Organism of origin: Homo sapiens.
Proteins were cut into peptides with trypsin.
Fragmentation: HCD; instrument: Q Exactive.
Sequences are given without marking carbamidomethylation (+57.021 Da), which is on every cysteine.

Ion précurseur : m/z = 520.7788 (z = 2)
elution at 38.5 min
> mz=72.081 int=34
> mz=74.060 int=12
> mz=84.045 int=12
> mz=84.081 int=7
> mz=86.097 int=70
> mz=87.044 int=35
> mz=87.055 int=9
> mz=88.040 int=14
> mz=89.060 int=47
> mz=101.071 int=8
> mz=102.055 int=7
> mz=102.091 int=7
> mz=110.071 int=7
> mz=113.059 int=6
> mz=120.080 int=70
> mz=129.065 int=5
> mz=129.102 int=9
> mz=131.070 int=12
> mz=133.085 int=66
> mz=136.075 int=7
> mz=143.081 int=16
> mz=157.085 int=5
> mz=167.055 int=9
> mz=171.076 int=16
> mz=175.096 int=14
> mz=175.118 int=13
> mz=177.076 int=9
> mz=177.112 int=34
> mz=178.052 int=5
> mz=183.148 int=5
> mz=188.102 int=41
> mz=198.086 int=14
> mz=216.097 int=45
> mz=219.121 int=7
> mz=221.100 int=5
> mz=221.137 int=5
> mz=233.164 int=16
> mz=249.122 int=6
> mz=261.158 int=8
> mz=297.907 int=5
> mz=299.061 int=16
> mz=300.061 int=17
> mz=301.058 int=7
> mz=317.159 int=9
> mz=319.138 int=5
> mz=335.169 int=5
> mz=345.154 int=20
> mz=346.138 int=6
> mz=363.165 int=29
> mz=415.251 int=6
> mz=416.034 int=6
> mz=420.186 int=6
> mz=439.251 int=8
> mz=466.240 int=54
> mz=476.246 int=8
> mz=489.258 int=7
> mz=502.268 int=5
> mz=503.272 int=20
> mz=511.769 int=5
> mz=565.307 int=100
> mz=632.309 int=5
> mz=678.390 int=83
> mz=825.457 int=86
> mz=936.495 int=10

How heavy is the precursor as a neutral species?
The m/z less the proton mass (1.00728), all multiplied by 2, is 1039.543 Da.

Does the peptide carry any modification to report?
No modification to report.

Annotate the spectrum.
[(175.12, "y1 +R"), (466.24, "y4 +GYA"), (565.31, "y5 +V"), (678.39, "y6 +I"), (825.46, "y7 +F"), (216.10, "b2 +NT"), (363.17, "b3 +F"), (476.25, "b4 +I"), (198.09, "b2-18"), (345.15, "b3-18"), (346.14, "b3-17"), (87.06, "a1"), (188.10, "a2"), (335.17, "a3"), (511.77, "precursor-18^2"), (233.16, "int FI-28"), (249.12, "int TF"), (261.16, "int FI"), (72.08, "imm V"), (74.06, "imm T"), (86.10, "imm L/I"), (120.08, "imm F"), (136.08, "imm Y")]

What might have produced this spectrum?
NTFIVGYAR (secure, 99%)

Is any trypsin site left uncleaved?
None present.

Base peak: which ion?
m/z 565.307 = y5; the last 5 residues (VGYAR), charge 1+.